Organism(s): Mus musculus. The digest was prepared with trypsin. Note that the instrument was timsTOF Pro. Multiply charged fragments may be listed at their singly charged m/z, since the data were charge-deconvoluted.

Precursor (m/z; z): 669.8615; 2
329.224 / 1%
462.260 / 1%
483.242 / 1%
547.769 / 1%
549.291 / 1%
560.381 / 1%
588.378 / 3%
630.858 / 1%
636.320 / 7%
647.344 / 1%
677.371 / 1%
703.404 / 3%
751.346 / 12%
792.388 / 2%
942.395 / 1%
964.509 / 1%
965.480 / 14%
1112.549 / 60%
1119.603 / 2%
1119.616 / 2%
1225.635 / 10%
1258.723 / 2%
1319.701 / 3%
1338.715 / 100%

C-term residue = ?
That is lysine (K).

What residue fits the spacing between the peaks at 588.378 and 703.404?
gap=115.026; residue=aspartate (D); residue mass=115.027

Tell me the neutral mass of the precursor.
Taking the proton mass 1.00728 off the m/z and then multiplying by 2 gives 1337.708 Da.

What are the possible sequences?
ILFK[hydroxyisobutyryl]DSSSVEK, probability 0.90

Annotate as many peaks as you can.
mz,ion
1338.715,p
1112.549,y9
965.480,y8
751.346,y7
1225.635,y10
636.320,y6
703.404,b5
588.378,b4
547.769,y9-18^2
462.260,y4
560.381,a4
483.242,y8^2
549.291,y5
964.509,b8

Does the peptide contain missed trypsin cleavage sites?
No.

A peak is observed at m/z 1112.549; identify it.
The peak at m/z 1112.549 comes from y9, that is, the last 9 residues (FKDSSSVEK), charge 1+.